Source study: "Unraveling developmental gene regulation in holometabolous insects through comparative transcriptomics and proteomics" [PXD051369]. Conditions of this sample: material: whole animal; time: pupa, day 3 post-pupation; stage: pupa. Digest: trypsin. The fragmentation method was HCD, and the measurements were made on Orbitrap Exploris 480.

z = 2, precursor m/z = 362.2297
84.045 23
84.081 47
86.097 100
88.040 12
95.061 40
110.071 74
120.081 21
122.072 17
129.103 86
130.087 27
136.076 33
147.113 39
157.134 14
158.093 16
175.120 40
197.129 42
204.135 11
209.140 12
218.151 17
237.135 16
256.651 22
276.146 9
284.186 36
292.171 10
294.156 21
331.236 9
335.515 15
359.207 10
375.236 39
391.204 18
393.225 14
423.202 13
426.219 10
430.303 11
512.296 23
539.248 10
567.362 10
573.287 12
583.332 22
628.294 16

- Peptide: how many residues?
  It contains 7 residues.

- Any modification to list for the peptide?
  None.

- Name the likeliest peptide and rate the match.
  - GVHVIAK	firm

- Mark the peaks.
  84.081 (imm(K-NH3)); 86.097 (imm(L/I)); 110.071 (imm(H)); 129.103 (a2); 130.087 (y1-NH3); 147.113 (y1); 209.140 (VH-CO internal); 218.151 (y2); 237.135 (VH internal); 276.146 (b3-H2O); 284.186 (y5 2+); 294.156 (b3); 331.236 (y3); 393.225 (b4); 430.303 (y4); 567.362 (y5)

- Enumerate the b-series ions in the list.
  b3 and b4.

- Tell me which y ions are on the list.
  y1, y2, y3, y4 and y5.

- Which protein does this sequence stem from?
  Apolipophorins (A0A8R2AHC4), residues 876 to 882; the same sequence is also encoded elsewhere (other genes: 2).

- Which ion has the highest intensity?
  The peak at m/z 86.097 is the ion imm(L/I), which here means the immonium ion of leucine or isoleucine.